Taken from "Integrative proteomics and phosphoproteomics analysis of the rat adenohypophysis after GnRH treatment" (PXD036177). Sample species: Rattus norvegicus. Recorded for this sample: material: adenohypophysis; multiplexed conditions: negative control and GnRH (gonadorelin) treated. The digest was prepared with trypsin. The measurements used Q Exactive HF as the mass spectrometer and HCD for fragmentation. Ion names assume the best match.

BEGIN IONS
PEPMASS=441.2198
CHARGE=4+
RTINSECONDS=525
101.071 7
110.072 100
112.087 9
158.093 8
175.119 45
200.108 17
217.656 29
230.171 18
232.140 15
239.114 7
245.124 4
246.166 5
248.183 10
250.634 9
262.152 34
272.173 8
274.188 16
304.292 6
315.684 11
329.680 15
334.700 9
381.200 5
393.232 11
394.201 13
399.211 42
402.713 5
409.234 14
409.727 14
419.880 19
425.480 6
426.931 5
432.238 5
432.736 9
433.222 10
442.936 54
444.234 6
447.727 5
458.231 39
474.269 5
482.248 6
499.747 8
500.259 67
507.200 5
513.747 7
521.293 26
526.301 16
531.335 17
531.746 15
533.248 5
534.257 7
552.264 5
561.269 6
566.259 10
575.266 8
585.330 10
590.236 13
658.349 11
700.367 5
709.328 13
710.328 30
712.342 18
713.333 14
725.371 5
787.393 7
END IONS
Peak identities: 110.07 immonium H | 500.26 y(4) | 175.12 y(1) | 399.21 y(3) | 458.23 b(5)²⁺ | 262.15 y(2) | 521.29 b(2) | 230.17 cleaved tag | 200.11 y(3)²⁺ | 329.68 b(3)²⁺ | 531.75 b(6)²⁺ | 394.20 b(4)²⁺ | 658.35 b(3) | 393.23 b(1) | 566.26 b(7)-H2O²⁺ | 112.09 immonium R-NH3 | 250.63 y(4)²⁺ | 575.27 b(7)²⁺ | 158.09 y(1)-NH3 | 239.11 int(TH) | 787.39 b(4) | 101.07 immonium Q | 482.25 y(4)-H2O | 700.37 y(6) | 381.20 y(3)-H2O | 245.12 y(2)-NH3
Peptide matches:
1) [TMT6plex]-YQHEQM[Oxidation]SITHSR (0.99)
Modified residues: a TMT 6/10/11-plex tag on the N-terminus and oxidation on M6
Formula: C71[13C]4H117N22[15N]O24S
Calculated mass: 1760.8467 Da
Mass error: +1.9 ppm
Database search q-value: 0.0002
Observed mass: 1760.850 Da
Residues whose order the peaks leave open: none